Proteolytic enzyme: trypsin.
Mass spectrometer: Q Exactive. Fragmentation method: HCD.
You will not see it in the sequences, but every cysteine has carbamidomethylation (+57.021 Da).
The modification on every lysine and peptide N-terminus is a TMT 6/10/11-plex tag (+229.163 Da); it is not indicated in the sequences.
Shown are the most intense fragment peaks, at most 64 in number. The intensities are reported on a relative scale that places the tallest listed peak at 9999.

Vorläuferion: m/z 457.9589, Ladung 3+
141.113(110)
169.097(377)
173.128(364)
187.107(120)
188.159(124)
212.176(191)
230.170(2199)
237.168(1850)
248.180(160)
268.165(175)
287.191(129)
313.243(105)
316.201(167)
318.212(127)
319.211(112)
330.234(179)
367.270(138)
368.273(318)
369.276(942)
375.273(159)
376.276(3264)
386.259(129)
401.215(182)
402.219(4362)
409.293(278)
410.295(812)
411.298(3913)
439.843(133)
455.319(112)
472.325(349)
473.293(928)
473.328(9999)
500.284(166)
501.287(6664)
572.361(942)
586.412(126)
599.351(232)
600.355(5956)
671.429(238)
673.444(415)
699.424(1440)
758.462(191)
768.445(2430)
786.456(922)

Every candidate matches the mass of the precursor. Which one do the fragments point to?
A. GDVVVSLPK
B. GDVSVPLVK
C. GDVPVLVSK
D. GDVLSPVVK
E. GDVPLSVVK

The answer is A, GDVVVSLPK.

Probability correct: 99%
Matched peaks: 376.276 is y1, 473.328 is y2, 237.168 is y2++, 586.412 is y3, 673.444 is y4, 287.191 is b1, 402.219 is b2, 501.287 is b3, 600.355 is b4, 699.424 is b5, 786.456 is b6, 455.319 is y2-H2O, 768.445 is b6-H2O, 473.293 is a3, 572.361 is a4, 671.429 is a5, 758.462 is a6, 169.097 is internal VS-H2O, 187.107 is internal VS, 230.170 is intact tag